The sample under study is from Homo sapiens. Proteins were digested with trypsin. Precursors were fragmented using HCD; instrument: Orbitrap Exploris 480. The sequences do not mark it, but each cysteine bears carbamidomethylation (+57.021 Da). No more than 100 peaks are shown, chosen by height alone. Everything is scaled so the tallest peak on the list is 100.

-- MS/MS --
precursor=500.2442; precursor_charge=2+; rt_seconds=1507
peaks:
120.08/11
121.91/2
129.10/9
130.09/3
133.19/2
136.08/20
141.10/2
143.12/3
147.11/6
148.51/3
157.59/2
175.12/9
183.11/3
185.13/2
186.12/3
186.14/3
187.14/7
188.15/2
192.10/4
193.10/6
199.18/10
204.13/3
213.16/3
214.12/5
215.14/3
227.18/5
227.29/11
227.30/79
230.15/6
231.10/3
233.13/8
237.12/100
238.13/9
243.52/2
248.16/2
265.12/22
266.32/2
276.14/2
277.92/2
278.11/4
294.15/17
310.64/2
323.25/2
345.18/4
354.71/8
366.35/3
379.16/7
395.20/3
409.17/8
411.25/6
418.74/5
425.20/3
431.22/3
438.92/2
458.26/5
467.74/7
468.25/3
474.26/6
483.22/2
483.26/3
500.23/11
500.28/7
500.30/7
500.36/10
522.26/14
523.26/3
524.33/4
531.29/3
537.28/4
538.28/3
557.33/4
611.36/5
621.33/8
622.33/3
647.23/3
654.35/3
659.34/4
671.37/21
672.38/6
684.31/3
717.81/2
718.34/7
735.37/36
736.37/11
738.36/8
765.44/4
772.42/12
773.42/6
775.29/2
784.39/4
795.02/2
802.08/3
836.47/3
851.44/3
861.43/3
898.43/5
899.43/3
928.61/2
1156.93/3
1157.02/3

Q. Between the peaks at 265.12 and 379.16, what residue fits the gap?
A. Delta = 114.04; match: asparagine (N) (residue mass 114.04).

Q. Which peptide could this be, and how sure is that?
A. TYNVLDM(+15.99)K (prob. 0.99)

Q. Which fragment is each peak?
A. 129.10 [y1-H2O], 130.09 [y1-NH3], 136.08 [imm Y], 147.11 [y1], 230.15 [y2-CH4SO], 237.12 [a2], 238.13 [a2+i], 265.12 [b2], 276.14 [y2-H2O], 294.15 [y2], 345.18 [y3-CH4SO], 379.16 [b3], 409.17 [y3], 458.26 [y4-CH4SO], 468.25 [p-CH4SO^2], 522.26 [y4], 523.26 [y4+i], 557.33 [y5-CH4SO], 621.33 [y5], 622.33 [y5+i], 671.37 [y6-CH4SO], 672.38 [y6-CH4SO+i], 718.34 [y6-NH3], 735.37 [y6], 736.37 [y6+i], 898.43 [y7], 899.43 [y7+i]
Probably co-isolated: QEYDEAGPSIVHR (3+), giving 175.12 [y1], 411.25 [y3], 524.33 [y4], 611.36 [y5], 765.44 [y7], 836.47 [y8]